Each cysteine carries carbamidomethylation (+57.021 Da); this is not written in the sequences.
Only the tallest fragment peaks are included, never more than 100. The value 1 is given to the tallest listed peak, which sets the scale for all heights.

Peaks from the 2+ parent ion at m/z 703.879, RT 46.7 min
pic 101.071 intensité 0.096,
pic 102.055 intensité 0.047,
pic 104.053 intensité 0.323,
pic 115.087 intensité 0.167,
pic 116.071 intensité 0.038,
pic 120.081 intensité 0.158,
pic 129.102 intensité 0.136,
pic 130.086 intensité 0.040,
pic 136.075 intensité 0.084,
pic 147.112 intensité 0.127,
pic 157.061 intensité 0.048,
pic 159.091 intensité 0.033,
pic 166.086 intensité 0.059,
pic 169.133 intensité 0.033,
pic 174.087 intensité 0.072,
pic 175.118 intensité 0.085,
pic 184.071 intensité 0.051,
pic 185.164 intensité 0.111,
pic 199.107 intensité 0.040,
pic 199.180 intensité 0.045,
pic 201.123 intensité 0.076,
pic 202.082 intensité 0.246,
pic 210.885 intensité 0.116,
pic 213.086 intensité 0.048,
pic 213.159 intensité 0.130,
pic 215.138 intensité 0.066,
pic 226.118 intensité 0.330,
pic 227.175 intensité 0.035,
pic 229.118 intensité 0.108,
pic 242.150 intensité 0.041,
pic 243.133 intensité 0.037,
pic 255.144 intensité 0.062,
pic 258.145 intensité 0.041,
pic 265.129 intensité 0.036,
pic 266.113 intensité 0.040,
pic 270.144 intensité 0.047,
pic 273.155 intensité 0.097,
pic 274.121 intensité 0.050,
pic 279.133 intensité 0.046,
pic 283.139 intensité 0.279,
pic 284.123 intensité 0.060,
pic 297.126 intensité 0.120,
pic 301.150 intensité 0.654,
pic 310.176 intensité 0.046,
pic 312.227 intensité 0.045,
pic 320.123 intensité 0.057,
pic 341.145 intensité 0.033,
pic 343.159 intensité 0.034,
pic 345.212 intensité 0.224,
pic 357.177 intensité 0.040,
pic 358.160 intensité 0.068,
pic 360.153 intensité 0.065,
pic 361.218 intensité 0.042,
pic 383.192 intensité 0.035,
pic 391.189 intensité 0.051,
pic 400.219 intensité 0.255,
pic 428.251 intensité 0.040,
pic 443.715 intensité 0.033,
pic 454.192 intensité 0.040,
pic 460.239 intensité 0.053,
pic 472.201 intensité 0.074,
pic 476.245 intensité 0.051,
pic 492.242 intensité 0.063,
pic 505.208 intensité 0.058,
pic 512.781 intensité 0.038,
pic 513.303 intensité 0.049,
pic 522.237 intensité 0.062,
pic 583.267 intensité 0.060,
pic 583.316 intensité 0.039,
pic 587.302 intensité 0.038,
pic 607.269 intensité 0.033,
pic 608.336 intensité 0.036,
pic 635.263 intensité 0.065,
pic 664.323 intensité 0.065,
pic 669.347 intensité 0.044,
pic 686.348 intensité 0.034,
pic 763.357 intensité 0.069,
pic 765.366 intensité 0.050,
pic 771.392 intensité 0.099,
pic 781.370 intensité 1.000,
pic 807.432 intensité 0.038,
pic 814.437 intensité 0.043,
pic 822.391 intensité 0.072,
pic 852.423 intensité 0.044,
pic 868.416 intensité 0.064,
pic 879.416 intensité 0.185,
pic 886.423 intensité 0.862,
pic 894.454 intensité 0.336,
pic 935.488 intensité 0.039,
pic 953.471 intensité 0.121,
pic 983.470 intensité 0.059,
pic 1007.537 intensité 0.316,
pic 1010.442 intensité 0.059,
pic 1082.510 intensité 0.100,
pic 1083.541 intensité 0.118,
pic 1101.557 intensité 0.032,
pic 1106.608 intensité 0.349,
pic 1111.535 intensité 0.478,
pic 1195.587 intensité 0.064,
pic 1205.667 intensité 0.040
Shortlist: {"NSVVIIPTGSEYK": "99%"}
Modified residues: none | Elemental formula: C63H103N15O21 | Matched intensity: 42% | Cleavages seen: 8 of 12 | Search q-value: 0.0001 | Observed mass: 1405.743 Da
Peak identities: 147.112 y1 +K; 310.176 y2 +Y; 583.267 y5 +GSE; 781.370 y7 +PT; 391.189 y7++; 894.454 y8 +I; 1007.537 y9 +I; 1106.608 y10 +V; 1205.667 y11 +V; 202.082 b2 +NS; 301.150 b3 +V; 400.219 b4 +V; 513.303 b5 +I; 129.102 y1-H2O; 130.086 y1-NH3; 763.357 y7-H2O; 184.071 b2-H2O; 283.139 b3-H2O; 284.123 b3-NH3; 383.192 b4-NH3; 174.087 a2; 273.155 a3; 312.227 int. VVI; 343.159 int. PTGS; 472.201 int. PTGSE; 635.263 int. PTGSEY; 102.055 E immonium; 136.075 Y immonium

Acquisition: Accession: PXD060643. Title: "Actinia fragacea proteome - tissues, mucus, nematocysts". The sample comes from Actinia fragacea. SDT lysis with sonication (tissues homogenised), FASP with trypsin digestion, C18 desalting; nano-LC-MS/MS on PepMap C18 column, Q Exactive HF, positive mode, data-dependent top-15 acquisition. Sample conditions: material: nematocysts; extract: SDT buffer protein extract, trypsin digest. For digestion, trypsin was used. Spectra were acquired on Q Exactive HF.